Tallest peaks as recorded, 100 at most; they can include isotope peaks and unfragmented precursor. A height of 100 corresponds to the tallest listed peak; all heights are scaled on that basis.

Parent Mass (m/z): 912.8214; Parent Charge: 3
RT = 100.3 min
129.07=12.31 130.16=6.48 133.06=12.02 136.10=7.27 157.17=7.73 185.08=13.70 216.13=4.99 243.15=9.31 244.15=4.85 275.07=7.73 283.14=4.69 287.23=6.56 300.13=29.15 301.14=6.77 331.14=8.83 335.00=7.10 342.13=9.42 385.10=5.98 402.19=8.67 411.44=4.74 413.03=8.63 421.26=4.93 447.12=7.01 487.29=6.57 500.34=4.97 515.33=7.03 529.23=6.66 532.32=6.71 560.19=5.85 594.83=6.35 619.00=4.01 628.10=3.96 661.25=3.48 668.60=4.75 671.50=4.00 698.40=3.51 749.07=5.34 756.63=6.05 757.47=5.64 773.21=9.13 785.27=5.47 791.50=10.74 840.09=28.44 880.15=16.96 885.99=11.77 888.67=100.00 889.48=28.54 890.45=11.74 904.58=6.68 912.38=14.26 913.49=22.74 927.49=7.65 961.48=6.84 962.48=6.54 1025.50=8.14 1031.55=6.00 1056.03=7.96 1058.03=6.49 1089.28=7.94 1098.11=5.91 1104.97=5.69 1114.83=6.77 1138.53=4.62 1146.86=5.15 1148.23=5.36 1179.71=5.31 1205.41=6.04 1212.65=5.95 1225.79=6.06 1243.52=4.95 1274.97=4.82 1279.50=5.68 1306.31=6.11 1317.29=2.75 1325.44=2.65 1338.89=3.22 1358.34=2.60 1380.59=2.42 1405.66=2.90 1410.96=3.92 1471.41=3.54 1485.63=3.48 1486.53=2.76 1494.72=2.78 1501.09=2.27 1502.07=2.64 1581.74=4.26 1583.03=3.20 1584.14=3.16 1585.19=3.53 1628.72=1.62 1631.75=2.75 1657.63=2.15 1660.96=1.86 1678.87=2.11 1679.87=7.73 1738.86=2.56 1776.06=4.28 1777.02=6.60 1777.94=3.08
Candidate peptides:
1. ALDLFSENAPPPEINEILNGDIVKK: 99%
Molecular formula: C123H198N30O40 | Monoisotopic mass: 2735.4382 Da | Error: +1.5 ppm | Share of listed intensity explained: 35% | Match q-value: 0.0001 | Measured neutral mass: 2735.442 Da | Order taken from the database: A1-L2, S6-A9, P12-I14, N15-L18, N19-D21, I22-V23
Peak assignments:
y1-H2O	129.07
b2	185.08
y2	275.07
b3	300.13
b4	413.03
y4	487.29
b5	560.19
y7	773.21
y14(2+)	791.50
y15(2+)	840.09
y16(2+)	888.67
b9	961.48
y20(2+)	1089.28
b11-NH3	1138.53
b14	1494.72
y14	1581.74
y15-H2O	1660.96
y15	1678.87
y16	1776.06

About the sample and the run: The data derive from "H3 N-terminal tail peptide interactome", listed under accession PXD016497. Sample origin: Xenopus laevis. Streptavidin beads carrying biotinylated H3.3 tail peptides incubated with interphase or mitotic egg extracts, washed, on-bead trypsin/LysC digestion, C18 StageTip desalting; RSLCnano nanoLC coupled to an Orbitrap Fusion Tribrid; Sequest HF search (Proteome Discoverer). Sample details: material: egg extract; extract: biotinylated H3.3 N-terminal tail peptide pull-down, streptavidin beads. Proteolysis was carried out with trypsin. Which fragmentation method? HCD. Fragment tolerance: 0.5 m/z.